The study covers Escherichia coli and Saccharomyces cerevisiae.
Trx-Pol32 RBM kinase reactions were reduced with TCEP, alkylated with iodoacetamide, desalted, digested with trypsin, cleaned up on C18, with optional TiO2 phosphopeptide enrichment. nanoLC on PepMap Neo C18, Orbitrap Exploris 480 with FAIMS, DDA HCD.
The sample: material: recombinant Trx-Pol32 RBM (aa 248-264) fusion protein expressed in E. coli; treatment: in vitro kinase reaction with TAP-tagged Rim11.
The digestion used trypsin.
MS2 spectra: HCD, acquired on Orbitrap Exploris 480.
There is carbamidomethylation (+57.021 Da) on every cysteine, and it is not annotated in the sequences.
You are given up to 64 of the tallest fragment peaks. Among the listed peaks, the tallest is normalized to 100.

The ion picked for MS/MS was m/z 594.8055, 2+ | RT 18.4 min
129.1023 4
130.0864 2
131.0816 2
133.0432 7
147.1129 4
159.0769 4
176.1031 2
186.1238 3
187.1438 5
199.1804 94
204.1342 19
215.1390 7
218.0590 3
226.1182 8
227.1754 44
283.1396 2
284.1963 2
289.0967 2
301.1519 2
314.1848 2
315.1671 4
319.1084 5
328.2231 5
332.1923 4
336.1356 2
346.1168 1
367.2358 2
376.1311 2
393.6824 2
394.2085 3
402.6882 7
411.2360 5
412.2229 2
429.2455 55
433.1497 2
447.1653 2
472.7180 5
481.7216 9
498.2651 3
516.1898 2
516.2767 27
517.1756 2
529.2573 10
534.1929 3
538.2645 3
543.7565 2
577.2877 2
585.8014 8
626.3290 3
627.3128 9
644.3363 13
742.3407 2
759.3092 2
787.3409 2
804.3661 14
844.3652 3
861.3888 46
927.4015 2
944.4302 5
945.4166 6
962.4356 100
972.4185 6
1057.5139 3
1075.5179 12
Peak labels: y1 (147.1129), y2 (204.1342), y3 (332.1923), y4 (429.2455), y5 (516.2767), y6 (644.3363), y7 (804.3661), y7(2+) (402.6882), y8 (861.3888), y9 (962.4356), y9(2+) (481.7216), y10 (1075.5179), y10(2+) (538.2645), b2 (227.1754), b3 (328.2231), y1-H2O (129.1023), y1-NH3 (130.0864), y2-H2O (186.1238), y3-H2O (314.1848), y3-NH3 (315.1671), y4-H2O (411.2360), y4-NH3 (412.2229), y5-H2O (498.2651), y6-H2O (626.3290), y6-NH3 (627.3128), y7-NH3 (787.3409), y7-H2O(2+) (393.6824), y8-NH3 (844.3652), y9-H2O (944.4302), y9-NH3 (945.4166), y9-H2O(2+) (472.7180), y10-H2O (1057.5139), y10-H2O(2+) (529.2573), b4-H2O (367.2358), a2 (199.1804), precursor-H2O(2+) (585.8014), int TG-CO (131.0816), int TG (159.0769), int LT-CO (187.1438), int LT (215.1390), int GC (218.0590), int PQ (226.1182), int PQG (283.1396), int CQ (289.0967), int TGC (319.1084), int GCQ (346.1168), int CQS (376.1311), int GCQS (433.1497), int TGCQ (447.1653), imm C(cam) (133.0432)
Putative peptide: ILTGCQSPQGK [99%]
Mods: only the fixed ones
Formula: C49H85N15O17S
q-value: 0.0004
Protein match: Putative lipoprotein YfiB (yfiB, P07021)
Location: 15-25
Protein's organism: Escherichia coli
Neutral mass: 1187.596 Da
Cleavage: one end was not made by the enzyme
Order taken from the database: none